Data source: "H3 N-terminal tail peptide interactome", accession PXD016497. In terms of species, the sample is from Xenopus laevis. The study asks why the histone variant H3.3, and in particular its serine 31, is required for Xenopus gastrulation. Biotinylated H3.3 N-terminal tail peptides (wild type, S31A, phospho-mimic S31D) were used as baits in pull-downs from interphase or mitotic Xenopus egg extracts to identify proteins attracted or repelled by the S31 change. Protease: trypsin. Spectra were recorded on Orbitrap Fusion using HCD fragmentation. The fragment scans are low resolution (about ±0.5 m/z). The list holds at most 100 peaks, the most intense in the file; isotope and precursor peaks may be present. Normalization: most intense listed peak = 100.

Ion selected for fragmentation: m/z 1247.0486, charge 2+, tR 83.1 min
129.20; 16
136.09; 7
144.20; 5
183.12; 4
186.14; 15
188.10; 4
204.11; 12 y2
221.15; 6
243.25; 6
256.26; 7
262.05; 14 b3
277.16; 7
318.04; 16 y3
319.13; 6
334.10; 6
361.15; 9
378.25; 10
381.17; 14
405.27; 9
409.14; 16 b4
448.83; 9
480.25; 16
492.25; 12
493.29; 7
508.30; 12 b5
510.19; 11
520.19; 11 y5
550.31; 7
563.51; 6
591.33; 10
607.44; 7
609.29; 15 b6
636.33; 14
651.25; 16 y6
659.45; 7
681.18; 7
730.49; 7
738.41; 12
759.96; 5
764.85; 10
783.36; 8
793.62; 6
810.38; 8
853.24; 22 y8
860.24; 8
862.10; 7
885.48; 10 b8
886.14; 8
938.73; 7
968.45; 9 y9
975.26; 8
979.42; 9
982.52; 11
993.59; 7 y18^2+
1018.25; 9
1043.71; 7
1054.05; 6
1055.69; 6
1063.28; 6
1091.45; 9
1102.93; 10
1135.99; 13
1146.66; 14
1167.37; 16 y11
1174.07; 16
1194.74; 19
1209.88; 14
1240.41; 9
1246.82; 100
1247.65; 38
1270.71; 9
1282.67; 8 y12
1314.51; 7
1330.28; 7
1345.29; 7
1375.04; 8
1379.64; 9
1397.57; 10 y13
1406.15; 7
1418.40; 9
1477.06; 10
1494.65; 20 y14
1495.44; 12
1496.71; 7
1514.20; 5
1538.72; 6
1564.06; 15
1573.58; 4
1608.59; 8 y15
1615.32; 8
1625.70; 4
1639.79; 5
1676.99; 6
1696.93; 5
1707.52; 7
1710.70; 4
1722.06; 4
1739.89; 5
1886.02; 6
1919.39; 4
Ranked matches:
1) GFGFVTFENPDDAKDAMMAMNGK (confidence 0.99)
Error: +0.6 ppm
Bond coverage: 15 of 22
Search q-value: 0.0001
Observed mass: 2492.083 Da
Stretches of unproven order: G1-G3, F7-E8, A13-K14, A16-M17, A19-M20, G22-K23